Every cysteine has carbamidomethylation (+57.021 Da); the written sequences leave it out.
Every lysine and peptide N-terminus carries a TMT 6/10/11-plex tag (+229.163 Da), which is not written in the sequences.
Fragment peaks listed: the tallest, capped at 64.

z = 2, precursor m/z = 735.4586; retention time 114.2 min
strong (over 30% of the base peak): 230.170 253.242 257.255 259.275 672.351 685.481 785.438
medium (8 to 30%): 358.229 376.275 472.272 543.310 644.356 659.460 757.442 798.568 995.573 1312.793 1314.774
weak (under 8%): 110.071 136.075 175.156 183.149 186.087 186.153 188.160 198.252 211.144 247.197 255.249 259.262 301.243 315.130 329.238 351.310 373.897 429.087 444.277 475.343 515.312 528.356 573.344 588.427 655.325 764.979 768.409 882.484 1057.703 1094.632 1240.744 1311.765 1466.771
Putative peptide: QNAELPLVK (prob. 0.99)
PTMs: only the fixed ones
Molecular formula: C61[13C]8H118N14[15N]2O18
Theoretical neutral mass: 1468.9019 Da
Mass error: +0.5 ppm
Intensity explained: 50%
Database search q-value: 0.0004
Species: Mytilus galloprovincialis
Neutral mass: 1468.903 Da
Residues the ladder does not order: none
Fragment assignments:
- y1, 376.275
- y2, 475.343
- y3, 588.427
- y4, 685.481
- y5, 798.568
- b1, 358.229
- b2, 472.272
- b3, 543.310
- b4, 672.351
- b5, 785.438
- b6, 882.484
- b7, 995.573
- b8, 1094.632
- b4-NH3, 655.325
- b5-NH3, 768.409
- a2, 444.277
- a3, 515.312
- a4, 644.356
- a5, 757.442
- int(NAE), 315.130
- intact tag, 230.170

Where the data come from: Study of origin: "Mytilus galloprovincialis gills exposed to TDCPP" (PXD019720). Species sampled: Mytilus galloprovincialis. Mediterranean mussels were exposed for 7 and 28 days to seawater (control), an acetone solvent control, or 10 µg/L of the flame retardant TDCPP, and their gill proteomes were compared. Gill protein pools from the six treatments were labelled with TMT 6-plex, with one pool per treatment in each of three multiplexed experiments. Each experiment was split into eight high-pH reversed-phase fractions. Sample conditions: run type: fraction series; material: gills; mixed conditions: control, solvent control (acetone) and TDCPP 10 µg/L at 7 and 28 days; extract: high pH reversed-phase peptide fraction; fraction: fraction 5. Cleavage enzyme: trypsin. MS used: LTQ Orbitrap Elite.